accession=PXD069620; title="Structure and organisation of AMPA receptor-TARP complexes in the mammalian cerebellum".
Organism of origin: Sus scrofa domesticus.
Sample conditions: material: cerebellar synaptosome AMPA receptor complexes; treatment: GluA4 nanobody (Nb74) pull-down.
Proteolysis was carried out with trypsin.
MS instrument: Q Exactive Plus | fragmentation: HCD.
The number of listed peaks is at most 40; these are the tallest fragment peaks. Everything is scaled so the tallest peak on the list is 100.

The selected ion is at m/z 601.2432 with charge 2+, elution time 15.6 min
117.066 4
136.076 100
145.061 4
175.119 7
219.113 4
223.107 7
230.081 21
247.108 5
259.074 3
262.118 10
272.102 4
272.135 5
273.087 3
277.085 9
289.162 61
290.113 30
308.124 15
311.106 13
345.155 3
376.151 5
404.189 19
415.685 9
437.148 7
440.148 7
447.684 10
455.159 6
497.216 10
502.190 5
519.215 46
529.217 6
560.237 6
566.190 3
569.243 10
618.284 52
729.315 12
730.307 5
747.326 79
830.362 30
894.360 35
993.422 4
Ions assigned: y1 at 175.12, y2 at 289.16, y3 at 404.19, y4 at 519.22, y5 at 618.28, y6 at 747.33, y7 at 894.36, y7^2 at 447.68, y8^2 at 529.22, b2 at 145.06, b3 at 308.12, b4 at 455.16, y2-17 at 272.14, y4-17 at 502.19, y6-18 at 729.32, y7-64 at 830.36, y7-64^2 at 415.69, y8-64 at 993.42, y8-64^2 at 497.22, b3-18 at 290.11, b4-18 at 437.15, b5-18 at 566.19, a2 at 117.07, p-64^2 at 569.24, int. M(+15.99)E-18 at 259.07, int. M(+15.99)E at 277.09, int. YM(+15.99) at 311.11, int. M(+15.99)EV at 376.15, int. YM(+15.99)E at 440.15, immonium Y at 136.08
Candidates:
- GSYM(+15.99)EVDDNR: 99%
Chemical formula: C47H72N14O21S
Monoisotopic mass: 1200.4717 Da
Intensity explained: 90%
Backbone bonds with an ion: 8 of 9
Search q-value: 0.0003
Protein match: Aquaporin-4 (AQP4, A0A287AVV4)
Position in protein: 275-284
Species: Sus scrofa
Precursor neutral mass: 1200.472 Da
Stretches of unproven order: G1-S2